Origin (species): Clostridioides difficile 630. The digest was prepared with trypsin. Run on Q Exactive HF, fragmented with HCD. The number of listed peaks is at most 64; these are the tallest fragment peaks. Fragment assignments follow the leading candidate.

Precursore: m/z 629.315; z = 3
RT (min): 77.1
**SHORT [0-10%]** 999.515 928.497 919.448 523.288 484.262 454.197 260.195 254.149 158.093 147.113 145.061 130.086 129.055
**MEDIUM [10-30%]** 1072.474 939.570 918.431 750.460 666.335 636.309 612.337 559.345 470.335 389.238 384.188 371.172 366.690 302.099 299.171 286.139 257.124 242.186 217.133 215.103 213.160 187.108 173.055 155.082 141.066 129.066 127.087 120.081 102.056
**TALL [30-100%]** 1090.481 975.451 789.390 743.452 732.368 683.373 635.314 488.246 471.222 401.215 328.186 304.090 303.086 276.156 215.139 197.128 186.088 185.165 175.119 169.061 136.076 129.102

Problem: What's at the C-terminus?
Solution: The residue is arginine (R).

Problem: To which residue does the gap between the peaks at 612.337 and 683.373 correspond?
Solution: With a residue mass of 71.037, alanine (A) matches the gap of 71.036.

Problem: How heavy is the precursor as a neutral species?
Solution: 1884.923 Da; that is (m/z − 1.00728) times 3.

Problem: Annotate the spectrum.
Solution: 102.056 [imm. E], 120.081 [imm. F], 127.087 [int. GP-CO], 145.061 [int. DG-CO], 155.082 [int. GP], 158.093 [y1-NH3], 173.055 [int. DG], 175.119 [y1], 185.165 [a2], 186.088 [int. AN], 187.108 [int. VD-CO], 213.160 [b2], 215.103 [int. VD], 257.124 [int. ANA], 286.139 [int. DVA], 299.171 [int. NAL], 302.099 [int. DGE], 328.186 [b3], 366.690 [y6++], 384.188 [y3-NH3], 401.215 [y3], 471.222 [y4-NH3], 488.246 [y4], 612.337 [b6], 635.314 [y5], 683.373 [b7], 732.368 [y6], 789.390 [y7], 918.431 [y8], 975.451 [y9], 1072.474 [y10-H2O], 1090.481 [y10]

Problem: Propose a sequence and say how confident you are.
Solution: IVDVANALDGEGPFSPER
Assignment confidence: 99%

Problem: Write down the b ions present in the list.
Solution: b2, b3, b6 and b7.